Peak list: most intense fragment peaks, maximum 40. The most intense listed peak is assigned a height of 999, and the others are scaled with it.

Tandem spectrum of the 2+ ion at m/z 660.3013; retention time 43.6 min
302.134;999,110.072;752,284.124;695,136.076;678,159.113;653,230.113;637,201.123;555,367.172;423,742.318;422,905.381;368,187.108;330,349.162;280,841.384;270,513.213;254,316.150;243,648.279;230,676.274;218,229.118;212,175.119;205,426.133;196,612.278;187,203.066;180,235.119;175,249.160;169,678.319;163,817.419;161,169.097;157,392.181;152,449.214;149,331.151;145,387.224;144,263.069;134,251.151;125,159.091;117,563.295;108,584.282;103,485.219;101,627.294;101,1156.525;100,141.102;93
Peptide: VSDLYDM(+15.99)IHPN (confidence 99%)
Modified residues: oxidation on M7
Elemental formula: C57H86N14O20S
Matched intensity: 82%
Bonds covered: 7 of 10
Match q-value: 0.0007
Measured neutral mass: 1318.588 Da
Termini: one end was not made by the enzyme
Order taken from the database: V1-S2, M7-I8, P10-N11
What each peak is:
m/z 302.134: b3+
m/z 110.072: imm H
m/z 284.124: b3-H2O+
m/z 136.076: imm Y
m/z 159.113: a2+
m/z 230.113: y2+
m/z 201.123: DL-CO internal
m/z 367.172: y3+
m/z 742.318: y6+
m/z 905.381: y7+
m/z 187.108: b2+
m/z 349.162: y3-H2O+
m/z 841.384: y7-CH4SO+
m/z 513.213: DM(+15.99)IH internal
m/z 316.150: SDL internal
m/z 229.118: DL internal
m/z 426.133: YDM(+15.99) internal
m/z 203.066: SD internal
m/z 235.119: HP internal
m/z 678.319: y6-CH4SO+
m/z 169.097: b2-H2O+
m/z 392.181: DLY internal
m/z 263.069: DM(+15.99) internal
m/z 251.151: IH internal
m/z 563.295: y5-CH4SO+
m/z 627.294: y5+
m/z 1156.525: y10-CH4SO+

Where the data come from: Taxonomy: Synechococcus elongatus PCC 7942 = FACHB-805. The sample: strain: PCC 7942; material: isolated thylakoid membranes; genotype: wild type; medium: BG11; treatment: growth light (40 µmol photons m-2 s-1); time: 14 days. The digest was prepared with trypsin. Which instrument? Q Exactive.